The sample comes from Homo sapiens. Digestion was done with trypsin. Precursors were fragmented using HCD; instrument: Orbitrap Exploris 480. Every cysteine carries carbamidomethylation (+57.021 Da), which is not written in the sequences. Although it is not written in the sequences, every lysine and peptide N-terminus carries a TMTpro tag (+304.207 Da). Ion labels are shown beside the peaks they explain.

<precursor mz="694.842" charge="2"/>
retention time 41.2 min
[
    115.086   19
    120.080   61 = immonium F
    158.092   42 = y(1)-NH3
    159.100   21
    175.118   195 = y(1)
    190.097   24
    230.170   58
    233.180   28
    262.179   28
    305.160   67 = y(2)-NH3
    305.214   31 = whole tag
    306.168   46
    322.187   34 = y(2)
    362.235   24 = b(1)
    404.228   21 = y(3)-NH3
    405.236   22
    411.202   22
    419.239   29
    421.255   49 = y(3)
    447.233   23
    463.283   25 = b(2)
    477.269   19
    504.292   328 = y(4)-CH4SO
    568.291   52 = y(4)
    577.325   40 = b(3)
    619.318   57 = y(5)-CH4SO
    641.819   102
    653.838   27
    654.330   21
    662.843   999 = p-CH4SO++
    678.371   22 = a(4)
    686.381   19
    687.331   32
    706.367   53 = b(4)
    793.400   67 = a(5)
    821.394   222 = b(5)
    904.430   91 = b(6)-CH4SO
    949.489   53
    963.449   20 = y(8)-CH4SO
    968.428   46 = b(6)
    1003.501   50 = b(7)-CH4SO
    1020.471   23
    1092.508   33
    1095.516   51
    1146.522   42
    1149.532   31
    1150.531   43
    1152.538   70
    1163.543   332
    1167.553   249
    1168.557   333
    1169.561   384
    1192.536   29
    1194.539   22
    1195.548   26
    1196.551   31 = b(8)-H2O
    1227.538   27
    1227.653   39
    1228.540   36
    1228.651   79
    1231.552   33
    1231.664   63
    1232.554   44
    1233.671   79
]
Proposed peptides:
1. GTNEDM[Oxidation]VFR 99%
PTMs: oxidation on M6
Intensity explained: 50%
Bond coverage: 8 of 8
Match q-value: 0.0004
Protein's organism: Homo sapiens
Measured neutral mass: 1387.669 Da